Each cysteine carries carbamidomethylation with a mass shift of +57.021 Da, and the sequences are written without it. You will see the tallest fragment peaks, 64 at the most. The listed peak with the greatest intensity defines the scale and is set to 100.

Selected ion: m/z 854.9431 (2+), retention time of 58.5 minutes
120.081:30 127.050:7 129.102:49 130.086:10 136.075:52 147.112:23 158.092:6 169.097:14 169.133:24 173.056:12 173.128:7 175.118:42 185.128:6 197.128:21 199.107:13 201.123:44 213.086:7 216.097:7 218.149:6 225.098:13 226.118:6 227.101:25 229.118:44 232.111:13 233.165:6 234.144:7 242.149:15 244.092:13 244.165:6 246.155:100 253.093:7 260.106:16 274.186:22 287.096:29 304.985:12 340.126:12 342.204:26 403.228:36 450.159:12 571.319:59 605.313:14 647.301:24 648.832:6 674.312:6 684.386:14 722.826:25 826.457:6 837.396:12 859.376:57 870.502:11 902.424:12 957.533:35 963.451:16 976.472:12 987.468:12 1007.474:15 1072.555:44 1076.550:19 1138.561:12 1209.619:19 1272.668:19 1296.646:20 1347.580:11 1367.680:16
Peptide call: DILASHDSSVIPLDAR, 99%
Modified residues: none; Chemical formula: C73H121N21O26; Precursor mass error: -4.4 ppm; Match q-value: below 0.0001; Source protein: Conserved oligomeric Golgi complex subunit 6 (Cog6, A0A0R4J0L5); Protein positions: 451-466; Protein's organism: Mus musculus; Order not shown by the fragments: D1-I2, S9-I11, P12-D14
Peak identities: 158.092 (y1-NH3+) | 175.118 (y1+) | 201.123 (a2+) | 229.118 (b2+) | 246.155 (y2+) | 340.126 (internal-SHD) | 342.204 (b3+) | 571.319 (y5+) | 605.313 (y11++) | 648.832 (y12++) | 870.502 (y8+) | 957.533 (y9+) | 1007.474 (b10-H2O+) | 1072.555 (y10+) | 1138.561 (b11+) | 1209.619 (y11+) | 1296.646 (y12+) | 1367.680 (y13+)

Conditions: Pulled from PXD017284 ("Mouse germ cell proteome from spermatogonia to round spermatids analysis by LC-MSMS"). The sample derives from Mus musculus. Lysis in urea/thiourea/SDS buffer, DTT reduction, IAM alkylation, trypsin digestion; high-pH reversed-phase fractionation into five fractions; Ultimate 3000 nanoLC with Q Exactive HF data-dependent MS/MS. Sample conditions: material: male germ cells; fraction: fraction 1. Proteins were digested with trypsin. The instrument was Q Exactive HF, and the fragmentation method was HCD.